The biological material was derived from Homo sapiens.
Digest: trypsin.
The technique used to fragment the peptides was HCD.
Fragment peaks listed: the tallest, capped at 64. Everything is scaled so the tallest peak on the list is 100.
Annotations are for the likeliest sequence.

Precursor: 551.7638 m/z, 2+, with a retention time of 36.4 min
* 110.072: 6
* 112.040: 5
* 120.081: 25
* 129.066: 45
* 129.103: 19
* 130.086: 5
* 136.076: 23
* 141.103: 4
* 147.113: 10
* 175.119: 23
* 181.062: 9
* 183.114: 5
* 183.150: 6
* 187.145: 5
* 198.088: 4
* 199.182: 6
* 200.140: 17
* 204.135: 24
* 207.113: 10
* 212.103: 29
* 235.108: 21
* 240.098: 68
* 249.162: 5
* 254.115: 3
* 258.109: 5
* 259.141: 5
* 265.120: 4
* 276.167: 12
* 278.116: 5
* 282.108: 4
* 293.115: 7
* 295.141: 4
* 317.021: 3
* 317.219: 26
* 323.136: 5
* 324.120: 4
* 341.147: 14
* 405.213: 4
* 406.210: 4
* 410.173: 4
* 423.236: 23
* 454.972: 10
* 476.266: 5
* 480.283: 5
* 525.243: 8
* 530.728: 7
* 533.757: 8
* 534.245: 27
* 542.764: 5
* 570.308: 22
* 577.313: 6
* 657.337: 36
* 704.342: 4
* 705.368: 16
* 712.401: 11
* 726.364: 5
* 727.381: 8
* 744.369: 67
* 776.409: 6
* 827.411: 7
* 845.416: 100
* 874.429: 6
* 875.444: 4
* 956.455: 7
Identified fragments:
ion	m/z
y7	845.416
b2-18	240.098
y6	744.369
y5	657.337
F immonium	120.081
y1	175.119
y3	423.236
y4	570.308
int SF	235.108
b3-18	341.147
y2	276.167
int SF-28	207.113
y8-17	956.455
y7-18	827.411
y2-17	259.141
b2	258.109
y6-18	726.364
y3-17	406.210
Candidate: [+42.0106]-SQTSSFFTR, 99%
Mods: acetylation on the N-terminus
Precursor mass error: +3.6 ppm
Share of listed intensity explained: 51%
Source protein: E3 ubiquitin-protein ligase RNF34 (RNF34, Q969K3)
Location: 169-177
Measured neutral mass: 1101.513 Da
Residues whose order the peaks leave open: S1-Q2